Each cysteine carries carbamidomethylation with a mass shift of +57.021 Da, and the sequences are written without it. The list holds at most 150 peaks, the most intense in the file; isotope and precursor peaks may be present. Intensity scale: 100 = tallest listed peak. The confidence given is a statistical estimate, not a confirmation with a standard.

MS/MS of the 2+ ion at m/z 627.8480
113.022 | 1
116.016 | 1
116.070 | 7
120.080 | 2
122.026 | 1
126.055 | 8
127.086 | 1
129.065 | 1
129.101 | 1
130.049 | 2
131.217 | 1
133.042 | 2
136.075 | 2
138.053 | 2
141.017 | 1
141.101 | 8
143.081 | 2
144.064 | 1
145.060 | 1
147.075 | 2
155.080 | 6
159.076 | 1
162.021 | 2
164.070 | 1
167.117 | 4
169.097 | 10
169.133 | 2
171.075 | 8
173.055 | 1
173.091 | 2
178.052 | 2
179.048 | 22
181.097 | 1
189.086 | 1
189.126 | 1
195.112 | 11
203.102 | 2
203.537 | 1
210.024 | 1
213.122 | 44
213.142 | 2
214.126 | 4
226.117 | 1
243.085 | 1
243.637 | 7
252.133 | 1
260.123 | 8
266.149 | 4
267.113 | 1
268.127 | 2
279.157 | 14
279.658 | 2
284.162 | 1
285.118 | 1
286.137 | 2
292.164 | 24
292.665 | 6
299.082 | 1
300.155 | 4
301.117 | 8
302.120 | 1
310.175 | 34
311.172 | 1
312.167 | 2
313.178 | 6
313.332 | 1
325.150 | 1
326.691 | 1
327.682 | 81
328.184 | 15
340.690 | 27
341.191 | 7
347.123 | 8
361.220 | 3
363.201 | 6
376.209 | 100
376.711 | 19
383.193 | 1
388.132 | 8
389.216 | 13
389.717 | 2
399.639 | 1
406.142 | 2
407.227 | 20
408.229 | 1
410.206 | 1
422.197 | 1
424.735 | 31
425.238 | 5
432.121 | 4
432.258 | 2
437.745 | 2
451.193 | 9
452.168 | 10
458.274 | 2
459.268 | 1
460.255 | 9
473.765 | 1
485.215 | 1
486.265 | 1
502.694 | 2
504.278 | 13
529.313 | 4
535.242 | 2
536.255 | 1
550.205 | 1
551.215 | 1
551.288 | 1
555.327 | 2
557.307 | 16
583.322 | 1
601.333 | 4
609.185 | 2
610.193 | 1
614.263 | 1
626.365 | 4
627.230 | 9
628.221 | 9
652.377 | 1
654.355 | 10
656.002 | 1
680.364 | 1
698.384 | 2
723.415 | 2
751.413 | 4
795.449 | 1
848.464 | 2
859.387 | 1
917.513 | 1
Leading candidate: PAPPPPPPPPPPP
Estimated confidence: 0.90
Lower-ranked matches: APPPPPPPPPPPP [0.05]
Chemical formula: C63H91N13O14; Monoisotopic mass: 1253.6808 Da; Precursor error: +0.5 ppm; Explained intensity: 32%; Neutral mass: 1253.681 Da; Stretches of unproven order: P1-A2
Peak assignments for the first candidate: y1 at 116.07 | y2 at 213.12 | y3 at 310.18 | y4 at 407.23 | y5 at 504.28 | y6 at 601.33 | y7 at 698.38 | b2 at 169.10 | b3 at 266.15 | b4 at 363.20 | b5 at 460.26 | b6 at 557.31 | b7 at 654.36 | b8 at 751.41 | b9 at 848.46 | y2-H2O at 195.11 | y3-H2O at 292.16 | y4-H2O at 389.22 | a2 at 141.10 | a5 at 432.26 | a6 at 529.31 | a7 at 626.37 | a8 at 723.42 | int(PPPPP) at 486.27 | int(PPPPPP) at 583.32 | y2 isotope at 214.13 | y4 isotope at 408.23

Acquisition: In terms of species, the sample is from Homo sapiens. Sample conditions: material: urine; clinical group: healthy; extract: endogenous peptide fraction (ultrafiltrate); fraction: fraction 3-5; method: LC-MS/MS, Q Exactive. Fragmentation technique: HCD.